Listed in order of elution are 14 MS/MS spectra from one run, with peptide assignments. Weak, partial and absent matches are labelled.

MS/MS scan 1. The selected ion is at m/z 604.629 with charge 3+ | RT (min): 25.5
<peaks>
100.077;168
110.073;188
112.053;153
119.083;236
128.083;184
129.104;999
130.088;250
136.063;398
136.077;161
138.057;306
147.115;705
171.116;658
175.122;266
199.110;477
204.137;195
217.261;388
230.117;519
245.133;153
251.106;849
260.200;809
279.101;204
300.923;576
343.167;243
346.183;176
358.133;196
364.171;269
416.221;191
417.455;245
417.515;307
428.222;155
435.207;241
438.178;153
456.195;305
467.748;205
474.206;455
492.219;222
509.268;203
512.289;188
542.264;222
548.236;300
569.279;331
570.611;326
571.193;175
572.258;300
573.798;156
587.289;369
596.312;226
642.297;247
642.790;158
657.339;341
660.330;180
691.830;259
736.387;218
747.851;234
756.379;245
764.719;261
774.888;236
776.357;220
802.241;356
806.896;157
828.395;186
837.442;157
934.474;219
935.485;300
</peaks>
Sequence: TPTQVSDM(+15.99)PTSHHDLK as its M+2 isotope
Conf.: 99%
Modified residues: oxidation on M8 | Elemental formula: C75H120N22O28S
Peak labels: 147.115 y1, 260.200 y2, 512.289 y4, 736.387 y6, 837.442 y7, 467.748 y8++, 642.297 y11++, 691.830 y12++, 199.110 b2, 428.222 b4, 129.104 y1-H2O, 130.088 y1-NH3, 596.312 b6-H2O, 171.116 a2, 416.221 internal TQVS, 110.073 H immonium

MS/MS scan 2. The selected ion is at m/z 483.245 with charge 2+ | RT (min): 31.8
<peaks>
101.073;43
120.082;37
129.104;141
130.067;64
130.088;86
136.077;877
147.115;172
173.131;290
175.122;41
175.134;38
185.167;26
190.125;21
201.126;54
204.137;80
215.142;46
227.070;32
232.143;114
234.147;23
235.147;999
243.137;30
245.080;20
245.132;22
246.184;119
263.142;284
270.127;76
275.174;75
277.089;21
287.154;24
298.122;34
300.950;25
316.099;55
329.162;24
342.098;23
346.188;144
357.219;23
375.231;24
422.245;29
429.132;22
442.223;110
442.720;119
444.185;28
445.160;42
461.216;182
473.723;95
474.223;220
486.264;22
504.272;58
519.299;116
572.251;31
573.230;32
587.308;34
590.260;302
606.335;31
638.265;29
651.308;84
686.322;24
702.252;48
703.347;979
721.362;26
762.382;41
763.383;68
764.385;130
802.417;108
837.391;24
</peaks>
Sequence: YVLEN(+0.98)NGR
Conf.: 98%
Modified residues: deamidation on N5 | Elemental formula: C41H64N12O15
Peak labels: 175.122 y1, 232.143 y2, 346.188 y3, 461.216 y4, 590.260 y5, 703.347 y6, 802.417 y7, 263.142 b2, 329.162 y3-NH3, 444.185 y4-NH3, 572.251 y5-H2O, 573.230 y5-NH3, 686.322 y6-NH3, 245.132 b2-H2O, 235.147 a2, 215.142 internal LE-CO, 227.070 internal EN(+0.98)-H2O, 243.137 internal LE, 245.080 internal EN(+0.98), 136.077 Y immonium

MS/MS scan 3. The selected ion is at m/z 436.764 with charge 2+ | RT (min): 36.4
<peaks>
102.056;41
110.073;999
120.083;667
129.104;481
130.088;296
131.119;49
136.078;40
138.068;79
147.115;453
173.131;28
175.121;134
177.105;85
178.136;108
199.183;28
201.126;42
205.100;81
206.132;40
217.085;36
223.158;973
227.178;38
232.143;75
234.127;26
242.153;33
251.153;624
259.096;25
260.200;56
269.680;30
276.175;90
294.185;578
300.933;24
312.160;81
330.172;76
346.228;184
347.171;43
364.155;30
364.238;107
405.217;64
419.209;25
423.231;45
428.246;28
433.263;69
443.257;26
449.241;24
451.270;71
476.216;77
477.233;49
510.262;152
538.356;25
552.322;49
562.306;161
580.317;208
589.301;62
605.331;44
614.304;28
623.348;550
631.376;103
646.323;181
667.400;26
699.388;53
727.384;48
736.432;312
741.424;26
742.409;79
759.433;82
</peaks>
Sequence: IQEEIIK
Conf.: 30%
Peak labels: 147.115 y1, 260.200 y2, 631.376 y5, 759.433 y6, 242.153 b2, 129.104 y1-H2O, 130.088 y1-NH3, 741.424 y6-H2O, 742.409 y6-NH3, 428.246 precursor-NH3++, 102.056 E immonium

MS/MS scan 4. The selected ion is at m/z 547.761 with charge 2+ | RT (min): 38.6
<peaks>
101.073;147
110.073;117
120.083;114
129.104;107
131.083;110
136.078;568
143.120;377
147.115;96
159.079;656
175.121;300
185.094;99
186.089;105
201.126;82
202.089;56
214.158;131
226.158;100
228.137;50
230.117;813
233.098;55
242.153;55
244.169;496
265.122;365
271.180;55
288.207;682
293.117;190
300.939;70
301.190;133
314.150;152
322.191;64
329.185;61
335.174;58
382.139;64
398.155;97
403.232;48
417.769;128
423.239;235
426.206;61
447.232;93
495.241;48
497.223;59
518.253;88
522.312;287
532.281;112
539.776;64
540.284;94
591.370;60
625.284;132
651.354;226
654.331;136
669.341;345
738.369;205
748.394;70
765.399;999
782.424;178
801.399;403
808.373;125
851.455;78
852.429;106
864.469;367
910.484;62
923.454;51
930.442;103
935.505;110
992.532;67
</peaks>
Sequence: YEFNTTYR as its M+1 isotope
Conf.: 85%
Modified residues: none | Elemental formula: C50H68N12O16 | Organism: Leuconostoc gasicomitatum
Peak labels: 175.121 y1, 540.284 y4, 654.331 y5, 801.399 y6, 930.442 y7, 293.117 b2, 265.122 a2, 120.083 F immonium, 136.078 Y immonium

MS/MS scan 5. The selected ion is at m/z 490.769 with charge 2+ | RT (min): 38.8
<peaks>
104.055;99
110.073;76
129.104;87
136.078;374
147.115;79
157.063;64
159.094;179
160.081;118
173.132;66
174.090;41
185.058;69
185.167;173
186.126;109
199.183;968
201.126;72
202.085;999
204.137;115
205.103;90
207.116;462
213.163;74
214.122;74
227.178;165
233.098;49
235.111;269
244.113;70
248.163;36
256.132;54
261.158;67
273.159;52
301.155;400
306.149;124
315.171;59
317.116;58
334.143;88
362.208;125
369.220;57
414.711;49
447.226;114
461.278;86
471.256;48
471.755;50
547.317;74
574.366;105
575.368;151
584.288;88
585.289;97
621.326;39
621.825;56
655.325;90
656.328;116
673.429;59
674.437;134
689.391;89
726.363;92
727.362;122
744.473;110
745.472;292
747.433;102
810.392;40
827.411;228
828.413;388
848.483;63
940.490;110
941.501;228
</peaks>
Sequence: MTSIGEITK as its M+1 isotope
Conf.: 70%
Peak labels: 147.115 y1, 248.163 y2, 547.317 y5, 747.433 y7, 848.483 y8, 233.098 b2, 129.104 y1-H2O, 205.103 a2, 104.055 M immonium

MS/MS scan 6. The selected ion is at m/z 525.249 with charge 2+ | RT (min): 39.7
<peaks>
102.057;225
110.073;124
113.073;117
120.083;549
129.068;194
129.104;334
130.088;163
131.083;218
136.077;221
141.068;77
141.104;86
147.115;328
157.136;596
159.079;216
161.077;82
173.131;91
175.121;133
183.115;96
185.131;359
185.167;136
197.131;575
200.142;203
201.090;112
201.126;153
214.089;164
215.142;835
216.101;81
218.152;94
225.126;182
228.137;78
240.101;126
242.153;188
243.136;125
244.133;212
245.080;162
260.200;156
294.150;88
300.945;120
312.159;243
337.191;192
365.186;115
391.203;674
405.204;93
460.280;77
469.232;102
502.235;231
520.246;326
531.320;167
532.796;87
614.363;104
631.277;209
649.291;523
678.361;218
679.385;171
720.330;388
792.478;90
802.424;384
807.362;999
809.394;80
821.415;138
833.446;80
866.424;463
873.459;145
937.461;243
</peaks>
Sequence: ELSAEEFN(-17.03)K
Conf.: 75%
Peak labels: 147.115 y1, 244.133 y2, 391.203 y3, 520.246 y4, 649.291 y5, 720.330 y6, 807.362 y7, 243.136 b2, 129.104 y1-H2O, 130.088 y1-NH3, 502.235 y4-H2O, 631.277 y5-H2O, 225.126 b2-H2O, 312.159 b3-H2O, 102.057 a1, 215.142 a2, 131.083 internal SA-CO, 141.068 internal SA-H2O, 159.079 internal SA, 173.131 internal LS-CO, 183.115 internal LS-H2O, 201.090 internal AE, 201.126 internal LS, 120.083 F immonium

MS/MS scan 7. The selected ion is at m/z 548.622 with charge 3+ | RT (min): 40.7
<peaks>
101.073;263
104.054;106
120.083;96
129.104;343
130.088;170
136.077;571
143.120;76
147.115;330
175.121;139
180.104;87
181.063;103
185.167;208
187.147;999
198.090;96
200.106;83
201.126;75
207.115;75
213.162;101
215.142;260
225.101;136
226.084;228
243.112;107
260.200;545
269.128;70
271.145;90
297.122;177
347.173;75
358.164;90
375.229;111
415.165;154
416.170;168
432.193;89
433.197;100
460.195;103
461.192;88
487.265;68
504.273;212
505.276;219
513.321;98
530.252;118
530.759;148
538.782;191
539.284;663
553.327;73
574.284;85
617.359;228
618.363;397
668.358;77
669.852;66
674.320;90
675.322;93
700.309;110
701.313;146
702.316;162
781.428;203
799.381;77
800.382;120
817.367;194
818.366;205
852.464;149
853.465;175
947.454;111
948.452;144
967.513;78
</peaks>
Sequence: VIIM(+15.99)TDADVDGAHIR as its M+2 isotope
Conf.: 30%
Peak labels: 175.121 y1, 553.327 y5, 668.358 y6, 213.162 b2, 185.167 a2, 104.054 M immonium

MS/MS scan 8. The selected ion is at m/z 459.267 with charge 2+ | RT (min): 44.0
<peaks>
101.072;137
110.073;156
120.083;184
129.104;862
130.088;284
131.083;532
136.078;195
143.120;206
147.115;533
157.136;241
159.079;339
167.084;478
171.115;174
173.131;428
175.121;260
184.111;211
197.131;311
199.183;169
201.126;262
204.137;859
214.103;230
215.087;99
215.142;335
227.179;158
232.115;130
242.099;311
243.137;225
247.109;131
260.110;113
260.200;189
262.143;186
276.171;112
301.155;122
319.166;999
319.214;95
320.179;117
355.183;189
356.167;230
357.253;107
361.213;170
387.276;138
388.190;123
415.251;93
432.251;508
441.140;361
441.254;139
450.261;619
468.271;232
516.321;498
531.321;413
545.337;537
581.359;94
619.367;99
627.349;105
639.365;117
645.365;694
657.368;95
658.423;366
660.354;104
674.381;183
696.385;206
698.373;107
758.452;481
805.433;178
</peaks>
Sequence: QMILIN(+0.98)GK
Conf.: 99%
Modified residues: deamidation on N6 | Elemental formula: C40H72N10O12S
Peak labels: 147.115 y1, 204.137 y2, 319.166 y3, 432.251 y4, 545.337 y5, 658.423 y6, 260.110 b2, 129.104 y1-H2O, 130.088 y1-NH3, 301.155 y3-H2O, 242.099 b2-H2O, 355.183 b3-H2O, 356.167 b3-NH3, 468.271 b4-H2O, 581.359 b5-H2O, 696.385 b6-H2O, 101.072 a1, 232.115 a2, 450.261 precursor-H2O++

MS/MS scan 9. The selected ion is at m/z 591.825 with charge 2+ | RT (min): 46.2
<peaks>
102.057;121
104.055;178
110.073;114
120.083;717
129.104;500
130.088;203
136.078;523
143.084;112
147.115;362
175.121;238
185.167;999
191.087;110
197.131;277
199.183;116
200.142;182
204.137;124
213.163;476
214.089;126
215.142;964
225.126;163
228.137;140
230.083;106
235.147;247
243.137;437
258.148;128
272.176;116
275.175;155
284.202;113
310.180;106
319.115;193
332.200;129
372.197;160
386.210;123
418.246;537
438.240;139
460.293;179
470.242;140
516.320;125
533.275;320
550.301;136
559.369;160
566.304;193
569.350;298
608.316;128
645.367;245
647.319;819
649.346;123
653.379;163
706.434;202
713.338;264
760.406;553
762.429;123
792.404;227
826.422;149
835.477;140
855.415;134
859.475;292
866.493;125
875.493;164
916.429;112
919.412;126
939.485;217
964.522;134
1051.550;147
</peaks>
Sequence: EILLM(+15.99)AYGAGK as its M+1 isotope
Conf.: 99%
Modified residues: oxidation on M5 | Elemental formula: C53H88N12O16S | Organism: Leuconostoc gasicomitatum
Peak labels: 147.115 y1, 204.137 y2, 275.175 y3, 332.200 y4, 566.304 y6, 713.338 y7, 826.422 y8, 243.137 b2, 129.104 y1-H2O, 130.088 y1-NH3, 258.148 y3-NH3, 762.429 y8-CH4SO, 225.126 b2-H2O, 102.057 a1, 215.142 a2, 104.055 M immonium, 136.078 Y immonium

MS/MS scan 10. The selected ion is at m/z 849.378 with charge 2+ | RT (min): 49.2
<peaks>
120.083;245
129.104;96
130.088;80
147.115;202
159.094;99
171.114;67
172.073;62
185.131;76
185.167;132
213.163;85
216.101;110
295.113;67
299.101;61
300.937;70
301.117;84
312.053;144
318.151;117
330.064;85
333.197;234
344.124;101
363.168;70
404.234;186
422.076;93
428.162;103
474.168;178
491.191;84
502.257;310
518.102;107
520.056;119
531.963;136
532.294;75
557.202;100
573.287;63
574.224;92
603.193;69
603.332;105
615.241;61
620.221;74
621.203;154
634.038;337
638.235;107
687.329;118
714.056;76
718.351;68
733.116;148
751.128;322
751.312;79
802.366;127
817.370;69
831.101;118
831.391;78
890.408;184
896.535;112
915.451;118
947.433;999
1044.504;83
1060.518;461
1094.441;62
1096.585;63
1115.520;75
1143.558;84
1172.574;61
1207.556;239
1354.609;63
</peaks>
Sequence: N(+0.98)GGNFM(+15.99)IGGDDAQAWK
Conf.: 75%
Other contenders: NGGN(+0.98)FM(+15.99)IGGDDAQAWK (prob. 25%)
Organism: Leuconostoc gelidum
Peak labels under the best match: 147.115 y1, 333.197 y2, 404.234 y3, 532.294 y4, 603.332 y5, 718.351 y6, 890.408 y8, 947.433 y9, 1060.518 y10, 1207.556 y11, 1354.609 y12, 344.124 b4, 491.191 b5, 638.235 b6, 751.312 b7, 129.104 y1-H2O, 130.088 y1-NH3, 1143.558 y11-CH4SO, 474.168 b5-NH3, 620.221 b6-H2O, 621.203 b6-NH3, 817.370 precursor-CH4SO++, 171.114 internal IG, 172.073 internal GN, 295.113 internal FM(+15.99), 318.151 internal M(+15.99)IG, 120.083 F immonium, 159.094 W immonium

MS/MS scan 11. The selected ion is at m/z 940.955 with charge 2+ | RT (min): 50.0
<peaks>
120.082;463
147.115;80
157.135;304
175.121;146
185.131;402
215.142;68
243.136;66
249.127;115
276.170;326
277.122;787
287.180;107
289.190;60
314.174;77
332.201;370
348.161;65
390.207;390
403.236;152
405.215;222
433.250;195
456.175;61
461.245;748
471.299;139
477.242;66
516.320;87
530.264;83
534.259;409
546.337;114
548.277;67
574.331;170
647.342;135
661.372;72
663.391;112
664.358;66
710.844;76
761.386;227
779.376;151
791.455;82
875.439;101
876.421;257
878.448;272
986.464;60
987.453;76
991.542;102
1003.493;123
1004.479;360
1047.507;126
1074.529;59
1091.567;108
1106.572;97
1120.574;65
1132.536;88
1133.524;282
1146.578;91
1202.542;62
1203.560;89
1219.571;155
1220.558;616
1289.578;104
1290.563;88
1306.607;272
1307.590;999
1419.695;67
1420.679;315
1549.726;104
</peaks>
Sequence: AIFELSSEQN(+0.98)NIEETR
Conf.: 95%
Modified residues: deamidation on N10 | Elemental formula: C79H125N21O32 | Organism: Leuconostoc gasicomitatum
Peak labels: 175.121 y1, 276.170 y2, 405.215 y3, 534.259 y4, 647.342 y5, 761.386 y6, 876.421 y7, 1004.479 y8, 1133.524 y9, 1220.558 y10, 1307.590 y11, 1420.679 y12, 710.844 y12++, 1549.726 y13, 185.131 b2, 332.201 b3, 461.245 b4, 574.331 b5, 986.464 y8-H2O, 987.453 y8-NH3, 1202.542 y10-H2O, 1289.578 y11-H2O, 1290.563 y11-NH3, 157.135 a2, 433.250 a4, 546.337 a5, 215.142 internal EL-CO, 243.136 internal EL, 249.127 internal FE-CO, 277.122 internal FE, 390.207 internal IFE, 477.242 internal FELS, 120.082 F immonium

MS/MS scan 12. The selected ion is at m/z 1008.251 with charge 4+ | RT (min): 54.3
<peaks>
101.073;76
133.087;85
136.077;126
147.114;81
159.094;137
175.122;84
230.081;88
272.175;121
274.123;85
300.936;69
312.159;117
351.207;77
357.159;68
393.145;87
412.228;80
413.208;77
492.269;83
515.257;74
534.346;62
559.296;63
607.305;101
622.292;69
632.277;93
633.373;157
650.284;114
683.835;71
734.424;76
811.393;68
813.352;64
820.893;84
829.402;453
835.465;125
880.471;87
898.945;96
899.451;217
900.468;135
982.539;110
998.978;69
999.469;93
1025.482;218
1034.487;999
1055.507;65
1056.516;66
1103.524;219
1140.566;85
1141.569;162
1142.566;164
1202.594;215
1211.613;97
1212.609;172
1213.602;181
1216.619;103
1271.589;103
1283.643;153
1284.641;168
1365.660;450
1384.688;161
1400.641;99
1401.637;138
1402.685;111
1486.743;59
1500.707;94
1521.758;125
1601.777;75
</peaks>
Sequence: no confident match

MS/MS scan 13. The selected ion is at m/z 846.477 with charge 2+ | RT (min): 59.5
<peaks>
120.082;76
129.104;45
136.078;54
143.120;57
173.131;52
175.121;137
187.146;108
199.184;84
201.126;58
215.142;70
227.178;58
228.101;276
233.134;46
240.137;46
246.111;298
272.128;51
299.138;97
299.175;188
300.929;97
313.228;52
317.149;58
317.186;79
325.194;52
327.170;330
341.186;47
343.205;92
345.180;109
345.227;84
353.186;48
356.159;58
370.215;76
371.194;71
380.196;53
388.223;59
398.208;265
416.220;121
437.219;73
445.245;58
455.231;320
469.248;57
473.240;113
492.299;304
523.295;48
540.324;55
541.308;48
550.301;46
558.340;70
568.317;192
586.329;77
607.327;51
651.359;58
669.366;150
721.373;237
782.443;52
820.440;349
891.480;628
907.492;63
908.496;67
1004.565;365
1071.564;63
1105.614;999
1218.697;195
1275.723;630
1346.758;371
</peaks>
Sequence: SGTVAGITLAVNDFGLR as its M+1 isotope
Conf.: 99%
Modified residues: none | Elemental formula: C74H123N21O24
Peak labels: 175.121 y1, 345.227 y3, 492.299 y4, 607.327 y5, 721.373 y6, 820.440 y7, 891.480 y8, 1004.565 y9, 1105.614 y10, 1218.697 y11, 1275.723 y12, 1346.758 y13, 246.111 b3, 345.180 b4, 416.220 b5, 473.240 b6, 586.329 b7, 228.101 b3-H2O, 327.170 b4-H2O, 398.208 b5-H2O, 455.231 b6-H2O, 568.317 b7-H2O, 669.366 b8-H2O, 782.443 b9-H2O, 317.186 a4, 388.223 a5, 445.245 a6, 173.131 internal TV-CO, 187.146 internal IT-CO, 201.126 internal TV, 215.142 internal IT, 120.082 F immonium

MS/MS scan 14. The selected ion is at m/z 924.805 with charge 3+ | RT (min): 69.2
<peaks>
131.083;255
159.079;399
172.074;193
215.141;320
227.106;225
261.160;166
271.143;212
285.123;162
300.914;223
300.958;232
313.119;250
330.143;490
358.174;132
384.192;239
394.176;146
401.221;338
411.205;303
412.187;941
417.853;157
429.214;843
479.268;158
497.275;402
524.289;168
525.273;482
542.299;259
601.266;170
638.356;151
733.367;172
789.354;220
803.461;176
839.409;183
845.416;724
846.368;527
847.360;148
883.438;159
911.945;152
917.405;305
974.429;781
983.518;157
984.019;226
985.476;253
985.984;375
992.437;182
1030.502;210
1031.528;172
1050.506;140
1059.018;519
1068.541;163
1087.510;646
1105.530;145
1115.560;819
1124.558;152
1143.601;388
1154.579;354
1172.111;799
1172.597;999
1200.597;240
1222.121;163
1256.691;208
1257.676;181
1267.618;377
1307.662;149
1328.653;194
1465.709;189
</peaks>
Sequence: no reliable match

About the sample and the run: The sample: material: bacterial cells; medium: meat simulation medium; time: exponential growth phase. The proteins had been digested by trypsin. Acquisition: HCD on Q Exactive HF-X.